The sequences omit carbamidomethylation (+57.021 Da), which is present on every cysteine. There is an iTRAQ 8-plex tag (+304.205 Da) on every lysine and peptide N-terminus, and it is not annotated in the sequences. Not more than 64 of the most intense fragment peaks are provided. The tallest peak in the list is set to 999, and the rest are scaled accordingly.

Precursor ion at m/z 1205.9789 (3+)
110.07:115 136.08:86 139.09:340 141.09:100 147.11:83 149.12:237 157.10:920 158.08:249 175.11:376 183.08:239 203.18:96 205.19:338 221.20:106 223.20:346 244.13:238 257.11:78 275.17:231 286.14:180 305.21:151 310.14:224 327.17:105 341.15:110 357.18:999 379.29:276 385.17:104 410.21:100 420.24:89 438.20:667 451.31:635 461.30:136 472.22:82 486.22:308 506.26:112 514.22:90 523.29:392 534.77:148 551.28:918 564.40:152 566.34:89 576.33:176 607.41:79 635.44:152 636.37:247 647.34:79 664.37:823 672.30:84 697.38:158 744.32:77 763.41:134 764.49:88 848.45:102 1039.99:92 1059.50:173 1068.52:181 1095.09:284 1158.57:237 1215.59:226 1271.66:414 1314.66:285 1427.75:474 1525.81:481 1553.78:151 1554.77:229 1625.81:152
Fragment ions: 136.08 imm(Y), 305.21 intact tag, 385.17 int(PTGE), 451.31 y1, 506.26 b6(2+), 534.77 b7(2+), 564.40 y2, 576.33 b2, 635.44 y3, 763.41 y11(2+), 764.49 y4, 848.45 b5, 1068.52 b7, 1095.09 y17(2+), 1215.59 b8, 1314.66 b9, 1427.75 b10, 1525.81 y11
Ranking:
#1 RDTGNYGFVLPPDQIIPTGEETFEALK, probability 90%
PTMs: only the fixed ones | Monoisotopic mass: 3614.9082 Da | Intensity explained: 25% | Taxon: Penaeus vannamei | Cleavage: one end was not made by the enzyme | Residues whose order the peaks leave open: R1-D2, T3-N5, P11-I16, P17-F23

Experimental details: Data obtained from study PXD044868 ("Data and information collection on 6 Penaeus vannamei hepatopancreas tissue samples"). organism=Penaeus vannamei. Sample details: material: hepatopancreas; treatment: white spot syndrome virus infection; time: 12 h post infection. Digest: trypsin. Tandem mass spectra were obtained on Q Exactive HF.